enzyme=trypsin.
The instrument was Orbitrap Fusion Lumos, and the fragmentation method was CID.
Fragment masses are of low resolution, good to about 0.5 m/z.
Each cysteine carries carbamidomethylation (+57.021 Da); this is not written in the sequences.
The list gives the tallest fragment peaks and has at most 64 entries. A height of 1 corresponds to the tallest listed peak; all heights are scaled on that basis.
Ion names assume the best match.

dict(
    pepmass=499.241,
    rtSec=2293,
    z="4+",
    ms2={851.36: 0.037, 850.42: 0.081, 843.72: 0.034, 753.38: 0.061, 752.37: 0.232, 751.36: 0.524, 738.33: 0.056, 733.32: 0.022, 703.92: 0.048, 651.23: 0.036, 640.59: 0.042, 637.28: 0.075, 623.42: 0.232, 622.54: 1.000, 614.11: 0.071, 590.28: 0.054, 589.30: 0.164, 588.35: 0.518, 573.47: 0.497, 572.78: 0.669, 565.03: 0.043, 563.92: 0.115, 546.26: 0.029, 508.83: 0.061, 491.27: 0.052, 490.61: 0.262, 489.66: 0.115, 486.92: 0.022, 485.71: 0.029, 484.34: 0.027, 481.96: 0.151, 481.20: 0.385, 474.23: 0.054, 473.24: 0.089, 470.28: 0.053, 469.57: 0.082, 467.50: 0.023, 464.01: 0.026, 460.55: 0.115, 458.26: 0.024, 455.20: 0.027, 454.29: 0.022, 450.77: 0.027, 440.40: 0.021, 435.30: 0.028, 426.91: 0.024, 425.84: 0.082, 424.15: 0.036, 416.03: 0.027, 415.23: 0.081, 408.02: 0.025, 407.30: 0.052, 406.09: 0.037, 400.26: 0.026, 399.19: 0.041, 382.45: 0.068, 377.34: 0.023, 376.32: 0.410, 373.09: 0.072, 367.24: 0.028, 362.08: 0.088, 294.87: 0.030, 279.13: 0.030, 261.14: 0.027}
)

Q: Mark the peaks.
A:
473.24 y3
588.35 y4
751.36 y5
376.32 y5(2+)
850.42 y6
425.84 y6(2+)
489.66 y7(2+)
572.78 b11(2+)
622.54 b12(2+)
415.23 b12(3+)
563.92 b11-18(2+)
589.30 y4 M+1
752.37 y5 M+1
851.36 y6 M+1

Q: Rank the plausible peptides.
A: AGVDAHHNLTQVYDYYK
Match probability: 0.99

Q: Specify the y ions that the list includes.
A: y3, y4, y5, y6 and y7.